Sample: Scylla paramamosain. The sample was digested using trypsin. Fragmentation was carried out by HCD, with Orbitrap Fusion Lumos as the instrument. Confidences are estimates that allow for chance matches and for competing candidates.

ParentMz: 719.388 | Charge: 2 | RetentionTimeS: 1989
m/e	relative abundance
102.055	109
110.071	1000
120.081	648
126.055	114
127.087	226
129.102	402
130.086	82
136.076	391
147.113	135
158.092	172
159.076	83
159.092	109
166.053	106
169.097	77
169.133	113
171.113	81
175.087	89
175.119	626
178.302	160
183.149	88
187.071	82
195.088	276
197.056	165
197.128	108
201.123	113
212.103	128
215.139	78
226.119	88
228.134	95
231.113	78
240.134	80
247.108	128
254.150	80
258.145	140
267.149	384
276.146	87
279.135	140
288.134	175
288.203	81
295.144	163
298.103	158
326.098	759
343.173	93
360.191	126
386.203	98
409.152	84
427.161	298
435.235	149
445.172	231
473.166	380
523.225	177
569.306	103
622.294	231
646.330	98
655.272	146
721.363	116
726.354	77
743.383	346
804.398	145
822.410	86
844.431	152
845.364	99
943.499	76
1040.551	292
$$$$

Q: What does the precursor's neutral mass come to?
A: Computed: 1436.761 Da. Method: (m/z − 1.00728) × 2.

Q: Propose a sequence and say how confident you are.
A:
1. HGVNDVVTLVEQK - 99%

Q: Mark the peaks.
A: 110.071 imm(H), 129.102 y1-H2O, 195.088 b2, 622.294 b6, 523.225 b5, 804.398 b8-H2O, 258.145 y2-NH3, 147.113 y1, 721.363 b7, 102.055 imm(E), 386.203 y3-H2O, 646.330 b12^2+, 276.146 b3-H2O, 822.410 b8, 130.086 y1-NH3

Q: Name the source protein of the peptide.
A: 60S ribosomal protein L7a (O3P69_005995, A0AAW0U953), residues 144 to 156.

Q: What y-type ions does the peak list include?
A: y1.

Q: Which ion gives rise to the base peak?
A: m/z 110.071 is due to imm(H), that is, the immonium ion of histidine.

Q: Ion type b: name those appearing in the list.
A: b2, b5, b6, b7, b8 and b12.